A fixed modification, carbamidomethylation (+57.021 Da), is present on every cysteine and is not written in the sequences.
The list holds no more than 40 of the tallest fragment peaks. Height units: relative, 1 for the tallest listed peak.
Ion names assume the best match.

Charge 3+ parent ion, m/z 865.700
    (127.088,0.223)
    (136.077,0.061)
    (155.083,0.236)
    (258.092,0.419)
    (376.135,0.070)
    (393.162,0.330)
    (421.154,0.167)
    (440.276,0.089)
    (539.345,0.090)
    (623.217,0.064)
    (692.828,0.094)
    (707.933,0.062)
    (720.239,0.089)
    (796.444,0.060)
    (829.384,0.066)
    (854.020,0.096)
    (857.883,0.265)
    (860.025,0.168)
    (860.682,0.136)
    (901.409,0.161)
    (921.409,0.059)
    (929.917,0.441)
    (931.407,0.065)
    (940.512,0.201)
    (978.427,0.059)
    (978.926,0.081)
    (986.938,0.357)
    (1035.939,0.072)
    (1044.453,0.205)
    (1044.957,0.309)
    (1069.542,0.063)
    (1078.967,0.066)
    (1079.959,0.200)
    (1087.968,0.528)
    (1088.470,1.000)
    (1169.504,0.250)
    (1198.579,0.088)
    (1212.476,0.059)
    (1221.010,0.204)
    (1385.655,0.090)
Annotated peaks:
m/z 440.276: y3 +HRK
m/z 539.345: y4 +V
m/z 796.444: y7 +GAE
m/z 940.512: y9 +GS
m/z 1069.542: y10 +E
m/z 1198.579: y11 +E
m/z 692.828: y13 2+ +GE
m/z 829.384: y16 2+ +SGE
m/z 857.883: y17 2+ +G
m/z 901.409: y18 2+ +S
m/z 929.917: y19 2+ +G
m/z 986.938: y20 2+ +N
m/z 1044.453: y21 2+ +D
m/z 1087.968: y22 2+ +S
m/z 1169.504: y23 2+ +Y
m/z 258.092: b2 +PC
m/z 421.154: b3 +Y
m/z 623.217: b5 +SD
m/z 921.409: y19-NH3 2+
m/z 978.427: y20-NH3 2+
m/z 1035.939: y21-NH3 2+
m/z 1078.967: y22-H2O 2+
m/z 720.239: b6-NH3
m/z 393.162: a3
m/z 860.025: parent-NH3 3+
m/z 136.077: immonium Y
m/z 978.926: y20-NH3 2+ 13C
m/z 1044.957: y21 2+ 13C
m/z 1088.470: y22 2+ 13C
Best match: PCYSDNGSGSGEGEEEGSGAEVHRK
Probability: 99%
Modified residues: only the fixed ones; Explained intensity: 80%; Backbone bonds with an ion: 15 of 24; Protein: Tomoregulin-1 (TMEFF1, Q8IYR6); Residues: 142-166; Organism: Homo sapiens; Neutral mass: 2594.078 Da

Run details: The origin of the sample is Homo sapiens. Method used for fragmentation: HCD.